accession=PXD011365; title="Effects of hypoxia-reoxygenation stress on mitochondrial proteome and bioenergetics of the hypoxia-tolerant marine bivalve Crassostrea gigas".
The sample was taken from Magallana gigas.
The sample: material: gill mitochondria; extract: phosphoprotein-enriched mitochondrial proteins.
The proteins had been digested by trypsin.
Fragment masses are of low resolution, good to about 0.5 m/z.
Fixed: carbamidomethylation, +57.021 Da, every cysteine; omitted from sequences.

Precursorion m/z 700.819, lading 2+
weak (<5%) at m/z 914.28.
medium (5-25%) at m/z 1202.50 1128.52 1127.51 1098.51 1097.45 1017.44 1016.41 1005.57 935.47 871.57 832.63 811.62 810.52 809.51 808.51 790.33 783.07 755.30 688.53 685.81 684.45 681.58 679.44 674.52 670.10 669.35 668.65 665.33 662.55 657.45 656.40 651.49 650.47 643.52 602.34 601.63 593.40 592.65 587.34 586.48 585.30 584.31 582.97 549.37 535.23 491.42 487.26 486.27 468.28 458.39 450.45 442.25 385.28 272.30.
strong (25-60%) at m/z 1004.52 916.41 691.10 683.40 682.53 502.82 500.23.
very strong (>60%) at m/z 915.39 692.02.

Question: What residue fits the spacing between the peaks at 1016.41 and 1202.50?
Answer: The residue mass of tryptophan (W) is 186.08, which matches the gap of 186.09.

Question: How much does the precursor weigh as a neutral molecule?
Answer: Result 1399.623 Da; calc: (m/z − 1.00728) × 2.

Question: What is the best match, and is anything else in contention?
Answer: TPWTPDSEDQPK (almost certain, 99%)

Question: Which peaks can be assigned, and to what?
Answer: 385.28 [b3]; 458.39 [y8^2+ or a4]; 468.28 [b4-H2O]; 486.27 [b4]; 601.63 [y10^2+]; 650.47 [y11^2+]; 692.02 [precursor-H2O^2+]; 914.28 [b8]; 915.39 [y8]; 916.41 [y8 isotope]; 1016.41 [y9]; 1017.44 [y9 isotope]; 1202.50 [y10]

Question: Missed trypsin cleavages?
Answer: None were missed.

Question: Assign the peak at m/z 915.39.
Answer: For m/z 915.39, the assignment is y8: the last 8 residues (PDSEDQPK), charge 1+.

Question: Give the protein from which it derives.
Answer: Abhydrolase domain-containing protein 16A (A0A8W8LDK8), residues 522 to 533 (other genes whose proteins hold it: 3).

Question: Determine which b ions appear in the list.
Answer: b3, b4 and b8.